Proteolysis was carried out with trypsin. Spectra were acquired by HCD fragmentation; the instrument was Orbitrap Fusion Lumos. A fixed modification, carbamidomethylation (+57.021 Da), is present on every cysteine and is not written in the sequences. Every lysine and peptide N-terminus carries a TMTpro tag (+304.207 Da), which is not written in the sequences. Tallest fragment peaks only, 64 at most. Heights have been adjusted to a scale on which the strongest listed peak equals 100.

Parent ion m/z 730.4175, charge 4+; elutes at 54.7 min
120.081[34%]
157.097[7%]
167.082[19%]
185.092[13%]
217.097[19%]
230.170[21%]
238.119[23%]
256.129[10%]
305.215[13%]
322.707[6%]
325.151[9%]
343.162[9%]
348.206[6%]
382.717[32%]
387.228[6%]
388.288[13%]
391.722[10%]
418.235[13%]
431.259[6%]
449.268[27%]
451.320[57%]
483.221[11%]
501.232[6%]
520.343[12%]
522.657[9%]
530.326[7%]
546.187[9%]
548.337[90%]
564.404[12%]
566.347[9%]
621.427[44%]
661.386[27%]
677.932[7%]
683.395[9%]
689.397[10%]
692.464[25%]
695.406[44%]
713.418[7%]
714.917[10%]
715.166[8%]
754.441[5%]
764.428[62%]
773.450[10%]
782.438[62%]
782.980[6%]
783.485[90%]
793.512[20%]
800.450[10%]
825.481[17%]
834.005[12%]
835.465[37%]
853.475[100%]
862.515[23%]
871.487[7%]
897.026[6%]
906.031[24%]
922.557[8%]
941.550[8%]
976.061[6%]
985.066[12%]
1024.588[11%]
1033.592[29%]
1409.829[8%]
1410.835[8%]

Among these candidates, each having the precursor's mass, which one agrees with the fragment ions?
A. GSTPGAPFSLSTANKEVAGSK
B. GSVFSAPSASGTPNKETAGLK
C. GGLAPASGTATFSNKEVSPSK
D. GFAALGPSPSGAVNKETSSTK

Pick B, GSVFSAPSASGTPNKETAGLK. How many b and y ions match? 2 for A, 21 for B, 2 for C and 1 for D.

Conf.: very strong, 99%
Fragment assignments:
y1: 451.320
y2: 564.404
y3: 621.427
y4: 692.464
y5: 793.512
y6: 922.557
y7^2: 677.932
y9^2: 783.485
y9^3: 522.657
y10^2: 834.005
y11^2: 862.515
y12^2: 906.031
y13^2: 941.550
y14^2: 985.066
y15^2: 1033.592
y15^3: 689.397
b2: 449.268
b3: 548.337
b4: 695.406
b5: 782.438
b6: 853.475
y12-H2O^2: 897.026
y14-H2O^2: 976.061
y15-H2O^2: 1024.588
b2-H2O: 431.259
b3-H2O: 530.326
b5-H2O: 764.428
b6-H2O: 835.465
a3: 520.343
a5: 754.441
a6: 825.481
int(PS-CO): 157.097
int(PS-H2O): 167.082
int(PS): 185.092
int(SAP-H2O): 238.119
int(SAP): 256.129
int(SAPS): 343.162
int(PSASGT): 501.232
int(PNKE): 773.450
imm. F: 120.081
cleaved tag: 305.215